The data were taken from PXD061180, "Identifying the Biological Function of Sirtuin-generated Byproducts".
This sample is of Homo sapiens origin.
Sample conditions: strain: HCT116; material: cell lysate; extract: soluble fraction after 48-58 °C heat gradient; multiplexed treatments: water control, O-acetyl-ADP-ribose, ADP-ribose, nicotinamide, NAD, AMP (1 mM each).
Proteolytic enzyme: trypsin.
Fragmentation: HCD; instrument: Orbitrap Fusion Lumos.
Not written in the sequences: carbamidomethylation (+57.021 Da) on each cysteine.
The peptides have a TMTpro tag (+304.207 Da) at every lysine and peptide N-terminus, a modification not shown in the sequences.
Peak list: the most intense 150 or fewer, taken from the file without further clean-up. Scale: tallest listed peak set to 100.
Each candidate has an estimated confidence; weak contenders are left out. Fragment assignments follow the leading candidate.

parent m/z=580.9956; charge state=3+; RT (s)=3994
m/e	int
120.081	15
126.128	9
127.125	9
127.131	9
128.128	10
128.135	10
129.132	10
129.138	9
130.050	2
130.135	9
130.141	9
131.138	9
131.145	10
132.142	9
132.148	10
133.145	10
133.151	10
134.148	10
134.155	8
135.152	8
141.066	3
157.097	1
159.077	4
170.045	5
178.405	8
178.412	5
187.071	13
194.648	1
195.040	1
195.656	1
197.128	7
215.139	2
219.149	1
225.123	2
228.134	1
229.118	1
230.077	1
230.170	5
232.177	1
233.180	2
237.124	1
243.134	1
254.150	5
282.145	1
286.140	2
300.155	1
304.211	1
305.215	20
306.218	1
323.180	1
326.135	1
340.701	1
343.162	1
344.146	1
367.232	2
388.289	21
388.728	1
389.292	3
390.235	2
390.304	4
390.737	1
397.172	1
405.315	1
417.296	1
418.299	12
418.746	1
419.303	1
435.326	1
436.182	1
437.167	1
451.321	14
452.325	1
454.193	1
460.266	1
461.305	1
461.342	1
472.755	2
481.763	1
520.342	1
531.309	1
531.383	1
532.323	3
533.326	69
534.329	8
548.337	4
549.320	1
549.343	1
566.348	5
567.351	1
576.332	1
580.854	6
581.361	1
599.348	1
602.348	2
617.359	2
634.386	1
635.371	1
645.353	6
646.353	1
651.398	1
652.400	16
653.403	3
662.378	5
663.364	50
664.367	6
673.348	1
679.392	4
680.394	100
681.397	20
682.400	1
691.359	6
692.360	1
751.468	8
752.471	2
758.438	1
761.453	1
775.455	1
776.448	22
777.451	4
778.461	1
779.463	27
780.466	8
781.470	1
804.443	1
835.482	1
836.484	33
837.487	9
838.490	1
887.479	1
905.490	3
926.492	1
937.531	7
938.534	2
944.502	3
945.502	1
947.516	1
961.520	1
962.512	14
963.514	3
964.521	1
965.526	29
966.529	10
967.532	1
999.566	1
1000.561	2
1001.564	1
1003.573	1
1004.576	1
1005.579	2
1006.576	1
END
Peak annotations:
ion	m/z
y1 +K	451.321
y2 +D	566.348
y3 +N[Ammonia-loss]	663.364
y4 +L	776.448
y4^2+	388.728
y5 +E	905.490
y6 +G	962.512
y6^2+	481.763
b1 +I	418.299
b2 +D	533.326
b3 +F	680.394
b4 +V	779.463
b5 +G	836.484
b6 +E	965.526
y2-H2O	548.337
y2-NH3	549.320
y3-H2O	645.353
y3-H2O^2+	323.180
y4-H2O	758.438
y5-H2O	887.479
y6-H2O	944.502
y6-H2O^2+	472.755
b3-H2O	662.378
b4-H2O	761.453
b6-H2O	947.516
a1	390.304
a3	652.400
a4	751.468
a6	937.531
internal VG	157.097
internal GE-CO	159.077
internal GE	187.071
internal EL-CO	215.139
internal EL-H2O	225.123
internal EL	243.134
internal GEL-H2O	282.145
internal VGE	286.140
internal GEL	300.155
internal LN[Ammonia-loss]D	326.135
internal GELN[Ammonia-loss]	397.172
imm(F)	120.081
tag ion	305.215
reporter	126.128
reporter	127.125
reporter	127.131
reporter	128.128
reporter	128.135
reporter	129.132
reporter	129.138
reporter	130.135
reporter	130.141
reporter	131.138
reporter	131.145
reporter	132.142
reporter	132.148
reporter	133.145
reporter	133.151
reporter	134.148
reporter	134.155
reporter	135.152
tag ion 13C	306.218
b1 13C	419.303
y1 13C	452.325
b2 13C	534.329
y2-H2O 13C	549.343
y2 13C	567.351
y3-H2O 13C	646.353
a3 13C	653.403
y3 13C	664.367
b3 13C	681.397
b3 13C2	682.400
a4 13C	752.471
y4 13C	777.451
y4 13C2	778.461
b4 13C	780.466
b4 13C2	781.470
b5 13C	837.487
b5 13C2	838.490
a6 13C	938.534
y6-H2O 13C	945.502
y6 13C	963.514
y6 13C2	964.521
b6 13C	966.529
b6 13C2	967.532
Leading candidate: IDFVGELN[Ammonia-loss]DK (medium)
Precursor neutral mass: 1739.965 Da